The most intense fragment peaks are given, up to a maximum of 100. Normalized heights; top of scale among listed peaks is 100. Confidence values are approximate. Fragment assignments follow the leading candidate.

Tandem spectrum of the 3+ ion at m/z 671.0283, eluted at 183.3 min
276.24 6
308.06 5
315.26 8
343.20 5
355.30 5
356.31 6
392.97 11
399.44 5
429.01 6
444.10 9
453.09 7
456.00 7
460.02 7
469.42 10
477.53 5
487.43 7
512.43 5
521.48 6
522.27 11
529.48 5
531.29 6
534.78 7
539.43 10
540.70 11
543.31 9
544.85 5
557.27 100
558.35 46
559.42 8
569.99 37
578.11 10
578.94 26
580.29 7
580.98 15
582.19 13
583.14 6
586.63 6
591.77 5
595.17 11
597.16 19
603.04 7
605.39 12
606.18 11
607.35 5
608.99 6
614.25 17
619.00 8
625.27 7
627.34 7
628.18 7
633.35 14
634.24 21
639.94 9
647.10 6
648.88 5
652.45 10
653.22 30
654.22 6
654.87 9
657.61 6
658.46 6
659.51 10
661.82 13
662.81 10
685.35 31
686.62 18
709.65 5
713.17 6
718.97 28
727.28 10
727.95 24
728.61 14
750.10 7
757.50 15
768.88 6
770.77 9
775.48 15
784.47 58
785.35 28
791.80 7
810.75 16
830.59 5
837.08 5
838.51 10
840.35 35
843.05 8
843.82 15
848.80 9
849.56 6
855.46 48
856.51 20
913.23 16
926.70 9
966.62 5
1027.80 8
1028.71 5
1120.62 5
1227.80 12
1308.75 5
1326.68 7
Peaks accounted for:
y2	276.24
y6	685.35
y7	784.47
y7++	392.97
y8	855.46
y9	926.70
y16++	848.80
y17++	913.23
b3	315.26
b4	444.10
b7	757.50
b10++	543.31
b12	1227.80
b12++	614.25
b13	1326.68
b11-H2O++	569.99
b12-H2O++	605.39
b13-H2O++	654.87
y5 or b5	557.27
b14-H2O++ or y14-H2O++	718.97
y14++ or b14++	727.95
y8-NH3 or b8-H2O	838.51
y7 M+1	785.35
Candidate: DAQELLSVQTAAVQPLAEK (almost certain)
Molecular formula: C87H147N23O31; Theoretical neutral mass: 2010.0633 Da; Error: -0.1 ppm; Share of listed intensity explained: 40%; Bonds covered: 9 of 18; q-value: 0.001; Precursor neutral mass: 2010.063 Da

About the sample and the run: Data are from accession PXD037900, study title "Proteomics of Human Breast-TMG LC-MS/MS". The study characterises the proteome of decellularized normal human breast tissue extracellular matrix and the tissue matrix gel hydrogel derived from it, to check that the hydrogel preserves native matrix proteins, especially collagens. Breast tissue from two mastectomy patients was decellularized, freeze-dried and analysed by LC-MS/MS. These runs cover the decellularized matrix samples. Conditions of this sample: organism: Homo sapiens; material: decellularized breast tissue extracellular matrix; method: nanoLC-MS/MS, LTQ-Orbitrap Elite. The sample was digested using trypsin. The data were collected using CID fragmentation. Fragment tolerance: 0.5 m/z.